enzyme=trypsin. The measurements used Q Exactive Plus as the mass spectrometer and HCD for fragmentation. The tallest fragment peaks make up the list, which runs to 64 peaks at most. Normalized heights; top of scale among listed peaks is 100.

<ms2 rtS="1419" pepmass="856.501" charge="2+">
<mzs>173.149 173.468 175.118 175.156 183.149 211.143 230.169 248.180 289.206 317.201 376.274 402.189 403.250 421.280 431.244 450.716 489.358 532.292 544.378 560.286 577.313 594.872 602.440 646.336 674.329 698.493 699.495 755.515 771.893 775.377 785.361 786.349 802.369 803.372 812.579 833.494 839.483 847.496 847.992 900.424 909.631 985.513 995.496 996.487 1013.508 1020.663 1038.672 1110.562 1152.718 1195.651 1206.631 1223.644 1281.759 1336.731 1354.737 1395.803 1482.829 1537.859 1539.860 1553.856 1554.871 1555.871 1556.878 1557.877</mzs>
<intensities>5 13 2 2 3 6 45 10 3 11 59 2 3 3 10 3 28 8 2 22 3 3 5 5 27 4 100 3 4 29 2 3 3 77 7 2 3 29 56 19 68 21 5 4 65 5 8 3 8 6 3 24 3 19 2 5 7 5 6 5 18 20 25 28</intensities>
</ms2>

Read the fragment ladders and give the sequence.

A precursor at m/z 856.501 with charge 2+ means a neutral mass of 1710.987 Da.

Series: y; read from: C-terminus; start: water plus a proton (19.018):
y1 376.274: +357.256 = K(+229.16)
y2 489.358: +113.084 = L/I
y3 602.440: +113.082 = L/I
y4 699.495: +97.055 = P
y5 812.579: +113.084 = L/I
y6 909.631: +97.052 = P
y7 1038.672: +129.041 = E
y8 1152.718: +114.046 = N
y9 1281.759: +129.041 = E
y10 1395.803: +114.044 = N
Remaining mass between the last y ion and MH+: 316.19 = S with the terminal +229.16

b ions, from the N-terminus, starting at a proton (1.007):
b1 317.201: +316.194 = S with the terminal +229.16
b2 431.244: +114.043 = N
b3 560.286: +129.042 = E
b4 674.329: +114.043 = N
b5 803.372: +129.043 = E
b6 900.424: +97.052 = P
b7 1013.508: +113.084 = L/I
b8 1110.562: +97.054 = P
b9 1223.644: +113.082 = L/I
b10 1336.731: +113.087 = L/I
MH+ less water exceeds the last b ion by 357.25, corresponding to K(+229.16)

This spectrum was matched to (+229.16)-SNENEPLPLIK(+229.16), which has a computed mass of 1710.992 Da. Caveat: nothing in these steps tells L from I.

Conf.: firm
Fragment assignments:
* 376.274 = y1
* 489.358 = y2
* 602.440 = y3
* 699.495 = y4
* 812.579 = y5
* 909.631 = y6
* 1038.672 = y7
* 1152.718 = y8
* 1281.759 = y9
* 1395.803 = y10
* 317.201 = b1
* 431.244 = b2
* 560.286 = b3
* 674.329 = b4
* 803.372 = b5
* 900.424 = b6
* 1013.508 = b7
* 1110.562 = b8
* 1223.644 = b9
* 1336.731 = b10
* 1020.663 = y7-H2O
* 785.361 = b5-H2O
* 786.349 = b5-NH3
* 995.496 = b7-H2O
* 996.487 = b7-NH3
* 289.206 = a1
* 403.250 = a2
* 532.292 = a3
* 646.336 = a4
* 775.377 = a5
* 985.513 = a7
* 1195.651 = a9
* 847.496 = precursor-H2O++
* 847.992 = precursor-NH3++
* 183.149 = int(PL-CO)
* 211.143 = int(PL)
* 421.280 = int(PLPL)
* 230.169 = tag ion